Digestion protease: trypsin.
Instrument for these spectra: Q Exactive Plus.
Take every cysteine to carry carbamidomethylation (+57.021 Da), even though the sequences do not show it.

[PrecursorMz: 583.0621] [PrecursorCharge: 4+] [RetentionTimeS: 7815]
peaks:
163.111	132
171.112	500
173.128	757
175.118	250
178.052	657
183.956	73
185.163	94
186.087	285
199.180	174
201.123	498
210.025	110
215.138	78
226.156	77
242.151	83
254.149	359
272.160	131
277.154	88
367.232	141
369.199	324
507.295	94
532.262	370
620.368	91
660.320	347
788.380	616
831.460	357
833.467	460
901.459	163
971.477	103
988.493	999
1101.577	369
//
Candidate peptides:
* GLTPGVIYEGQLISIQQYGHR	99%
Modifications: none
Formula: C105H165N29O31
Error: -1.4 ppm
Backbone bonds with an ion: 10 of 20
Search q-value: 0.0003
Residues whose order the peaks leave open: G1-L2, P4-L12, G19-H20
Peak identities: 988.493 is y8; 173.128 is internal IS-28; 788.380 is y6; 171.112 is b2; 201.123 is internal IS; 532.262 is y4; 1101.577 is y9; 254.149 is b3-18; 660.320 is y5; 369.199 is y3; 186.087 is internal GQ; 175.118 is y1; 901.459 is y7; 367.232 is internal PGVI; 272.160 is b3; 507.295 is b6-18; 277.154 is internal IY; 242.151 is internal QL; 215.138 is internal LT